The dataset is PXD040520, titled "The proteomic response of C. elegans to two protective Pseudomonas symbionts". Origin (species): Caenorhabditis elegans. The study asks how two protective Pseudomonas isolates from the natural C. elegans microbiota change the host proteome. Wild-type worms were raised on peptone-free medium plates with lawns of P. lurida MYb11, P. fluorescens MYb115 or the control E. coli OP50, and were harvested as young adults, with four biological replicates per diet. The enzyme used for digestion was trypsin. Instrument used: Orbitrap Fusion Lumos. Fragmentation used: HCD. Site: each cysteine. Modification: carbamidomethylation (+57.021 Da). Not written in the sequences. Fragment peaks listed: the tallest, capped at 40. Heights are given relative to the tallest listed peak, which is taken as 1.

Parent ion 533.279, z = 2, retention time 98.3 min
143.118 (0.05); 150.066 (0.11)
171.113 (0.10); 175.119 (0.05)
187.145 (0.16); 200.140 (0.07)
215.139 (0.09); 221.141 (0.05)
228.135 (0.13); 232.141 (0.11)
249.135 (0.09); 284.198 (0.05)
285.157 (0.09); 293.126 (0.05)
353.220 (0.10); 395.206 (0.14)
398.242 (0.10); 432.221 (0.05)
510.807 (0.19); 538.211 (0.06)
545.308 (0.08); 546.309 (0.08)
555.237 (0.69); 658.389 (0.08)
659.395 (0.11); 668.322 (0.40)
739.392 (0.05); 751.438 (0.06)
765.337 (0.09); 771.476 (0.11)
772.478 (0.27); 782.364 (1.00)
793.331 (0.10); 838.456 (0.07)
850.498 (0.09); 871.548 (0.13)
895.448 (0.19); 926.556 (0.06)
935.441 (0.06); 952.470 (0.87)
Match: IGINICYGR
Conf.: almost certain, 99%
Mods: only the fixed ones
Calculated monoisotopic mass: 1064.5437 Da
Cleavages seen: 8 of 8
Protein's organism: Caenorhabditis elegans
Precursor neutral mass: 1064.543 Da
Ions assigned: y1 175.12, y2 232.14, y3 395.21, y4 555.24, y5 668.32, y6 782.36, y7 895.45, y8 952.47, b2 171.11, b3 284.20, b4 398.24, y4-NH3 538.21, y6-NH3 765.34, y8-NH3 935.44, a2 143.12, IN-CO internal 200.14, IN internal 228.14, GIN internal 285.16